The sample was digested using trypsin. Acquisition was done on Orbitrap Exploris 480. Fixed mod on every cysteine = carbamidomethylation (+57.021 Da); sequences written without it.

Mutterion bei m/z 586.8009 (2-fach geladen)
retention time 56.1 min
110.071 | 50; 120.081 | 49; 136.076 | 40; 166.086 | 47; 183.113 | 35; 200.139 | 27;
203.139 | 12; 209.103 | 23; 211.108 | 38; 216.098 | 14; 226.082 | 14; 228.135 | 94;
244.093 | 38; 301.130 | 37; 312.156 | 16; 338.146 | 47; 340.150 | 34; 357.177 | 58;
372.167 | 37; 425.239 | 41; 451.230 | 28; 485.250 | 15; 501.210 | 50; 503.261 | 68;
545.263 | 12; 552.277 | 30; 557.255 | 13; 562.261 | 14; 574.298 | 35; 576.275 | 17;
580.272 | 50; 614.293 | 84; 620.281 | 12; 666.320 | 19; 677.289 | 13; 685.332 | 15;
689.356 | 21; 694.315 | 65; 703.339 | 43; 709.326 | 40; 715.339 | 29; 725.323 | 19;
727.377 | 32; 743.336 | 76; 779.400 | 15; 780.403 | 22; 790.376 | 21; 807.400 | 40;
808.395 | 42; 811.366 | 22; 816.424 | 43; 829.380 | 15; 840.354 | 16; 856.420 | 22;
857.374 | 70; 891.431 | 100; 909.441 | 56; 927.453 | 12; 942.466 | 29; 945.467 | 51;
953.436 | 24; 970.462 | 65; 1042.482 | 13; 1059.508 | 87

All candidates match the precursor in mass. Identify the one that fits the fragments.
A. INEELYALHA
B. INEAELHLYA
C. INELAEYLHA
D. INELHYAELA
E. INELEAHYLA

E
The b and y ions that match come to 6 for A, 8 for B, 7 for C, 8 for D and 11 for E.

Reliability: 0.99
What each peak is: y2 (203.139) | y4 (503.261) | y5 (574.298) | y6 (703.339) | y7 (816.424) | y8 (945.467) | y9 (1059.508) | b2 (228.135) | b3 (357.177) | b7 (807.400) | b8 (970.462) | y4-H2O (485.250) | y6-H2O (685.332) | y8-H2O (927.453) | y9-NH3 (1042.482) | b2-NH3 (211.108) | b3-NH3 (340.150) | b7-NH3 (790.376) | b8-NH3 (953.436) | a2 (200.139) | a7 (779.400) | a8 (942.466) | internal-EAH (338.146) | internal-AHY (372.167) | internal-LEAH (451.230) | internal-EAHY (501.210) | imm H (110.071) | imm Y (136.076)